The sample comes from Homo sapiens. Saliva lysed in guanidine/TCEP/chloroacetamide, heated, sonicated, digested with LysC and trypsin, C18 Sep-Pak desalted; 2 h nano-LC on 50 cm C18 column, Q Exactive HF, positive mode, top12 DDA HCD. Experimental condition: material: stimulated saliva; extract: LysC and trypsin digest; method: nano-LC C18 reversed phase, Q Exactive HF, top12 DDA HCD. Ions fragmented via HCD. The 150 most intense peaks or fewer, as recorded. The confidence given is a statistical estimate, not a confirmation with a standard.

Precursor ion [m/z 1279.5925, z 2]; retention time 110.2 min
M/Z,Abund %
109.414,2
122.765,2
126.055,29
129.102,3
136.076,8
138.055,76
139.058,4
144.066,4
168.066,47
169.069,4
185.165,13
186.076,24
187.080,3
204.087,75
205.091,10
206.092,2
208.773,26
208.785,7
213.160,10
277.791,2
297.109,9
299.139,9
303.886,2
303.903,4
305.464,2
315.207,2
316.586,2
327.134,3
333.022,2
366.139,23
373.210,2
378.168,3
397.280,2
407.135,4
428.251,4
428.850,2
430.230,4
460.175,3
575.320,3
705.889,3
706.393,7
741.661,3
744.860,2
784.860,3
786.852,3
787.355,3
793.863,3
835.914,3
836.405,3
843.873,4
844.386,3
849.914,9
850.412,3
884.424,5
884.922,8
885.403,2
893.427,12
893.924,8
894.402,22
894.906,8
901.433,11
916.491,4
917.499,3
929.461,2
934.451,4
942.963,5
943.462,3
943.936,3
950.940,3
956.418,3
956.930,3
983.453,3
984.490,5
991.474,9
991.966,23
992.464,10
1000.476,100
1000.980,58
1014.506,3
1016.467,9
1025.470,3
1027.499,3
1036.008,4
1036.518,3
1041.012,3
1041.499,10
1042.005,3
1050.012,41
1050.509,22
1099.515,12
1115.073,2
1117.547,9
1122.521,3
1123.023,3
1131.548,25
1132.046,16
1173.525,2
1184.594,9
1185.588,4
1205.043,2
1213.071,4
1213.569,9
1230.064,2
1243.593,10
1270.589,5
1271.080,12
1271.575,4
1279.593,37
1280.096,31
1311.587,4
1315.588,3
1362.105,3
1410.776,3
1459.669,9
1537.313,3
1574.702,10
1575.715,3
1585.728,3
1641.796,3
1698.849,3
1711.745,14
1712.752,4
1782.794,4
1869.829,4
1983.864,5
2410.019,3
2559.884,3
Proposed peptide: VITNFNSAHDTDRNLSVDVYYD (confident)
Modifications: none
Chemical formula: C111H164N30O40
Theoretical neutral mass: 2557.1721 Da
Explained intensity: 53%
Cleavages seen: 18 of 21
Protein match: Protein-glutamine gamma-glutamyltransferase E (TGM3, Q08188)
Observed mass: 2557.170 Da
Annotated peaks:
b18++ 1000.48
b18++ M+1 1000.98
b19++ 1050.01
precursor++ 1279.59
precursor++ M+1 1280.10
b20++ 1131.55
b18-NH3++ 991.97
b19++ M+1 1050.51
b20++ M+1 1132.05
y14+ 1711.75
a2+ 185.17
precursor-NH3++ 1271.08
b10+ 1099.52
b16++ 893.43
y10+ 1243.59
b19-NH3++ 1041.50
b2+ 213.16
y13+ 1574.70
b18-NH3++ M+1 992.46
b21++ M+1 1213.57
y12+ 1459.67
b18-H2O++ 991.47
internal YY-CO 299.14
b15++ 849.91
y2+ 297.11
b16++ M+1 893.92
immonium Y 136.08
b16-NH3++ 884.92
b16-H2O++ 884.42
b9+ 984.49
precursor-H2O++ 1270.59
y17+ 1983.86
b17++ 942.96
b21++ 1213.07
b4+ 428.25
y15+ 1782.79
y14+ M+1 1712.75
y16+ 1869.83
precursor-NH3++ M+1 1271.58
b17-NH3++ 934.45
b12+ 1315.59
b17++ M+1 943.46
internal YY 327.13
b5+ 575.32
b19-H2O++ 1041.01
b19-NH3++ M+1 1042.01
internal DVY 378.17
b14-NH3++ 784.86
y13+ M+1 1575.72
y3+ 460.18
b14+ 1585.73
b15++ M+1 850.41
y20++ 1173.53
y21++ 1230.06